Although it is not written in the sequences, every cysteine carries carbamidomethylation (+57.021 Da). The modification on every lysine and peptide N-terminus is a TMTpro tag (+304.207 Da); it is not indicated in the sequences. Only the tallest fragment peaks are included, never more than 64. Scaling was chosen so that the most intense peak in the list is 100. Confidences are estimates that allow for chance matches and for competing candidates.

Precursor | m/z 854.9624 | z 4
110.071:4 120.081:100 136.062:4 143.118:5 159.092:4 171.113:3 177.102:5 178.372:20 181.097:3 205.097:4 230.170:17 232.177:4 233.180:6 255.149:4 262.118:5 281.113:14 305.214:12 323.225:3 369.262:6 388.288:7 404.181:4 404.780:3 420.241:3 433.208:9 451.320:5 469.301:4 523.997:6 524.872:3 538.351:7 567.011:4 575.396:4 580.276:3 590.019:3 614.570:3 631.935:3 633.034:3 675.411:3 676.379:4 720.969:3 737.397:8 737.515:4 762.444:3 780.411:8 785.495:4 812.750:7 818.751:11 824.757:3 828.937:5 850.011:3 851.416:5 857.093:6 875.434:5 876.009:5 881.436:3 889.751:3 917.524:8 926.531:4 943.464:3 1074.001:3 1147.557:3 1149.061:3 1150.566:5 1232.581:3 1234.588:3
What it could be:
1) KVLVTIEEDDTVMEESVESHSK | 0.99
Mods: only the fixed ones
Formula: C129[13C]21H249N29[15N]6O51S
Cleavages seen: 11 of 21
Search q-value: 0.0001
From protein: N-acetylneuraminate-9-phosphate synthase (Nans, Q99J77)
Protein's organism: Mus musculus
Measured neutral mass: 3415.820 Da
Residues whose order the peaks leave open: V2-L3, E7-D10, V12-E18
Marked peaks:
305.214 tag ion
917.524 b11-H2O++
538.351 y2+
369.262 b1++
451.320 y1+
876.009 b10++
926.531 b11++
110.071 imm. H
575.396 b5++
737.515 b1+
762.444 y4+
524.872 b4++
1234.588 y19++
631.935 b6++
675.411 y3+

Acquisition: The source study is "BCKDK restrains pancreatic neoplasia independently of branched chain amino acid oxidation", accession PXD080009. Sample origin: Mus musculus. Conditions of this sample: material: pancreas tissue; extract: phosphopeptide enrichment (Fe-NTA). Proteolysis was carried out with trypsin. Instrument: Orbitrap Fusion Lumos; fragmentation: HCD.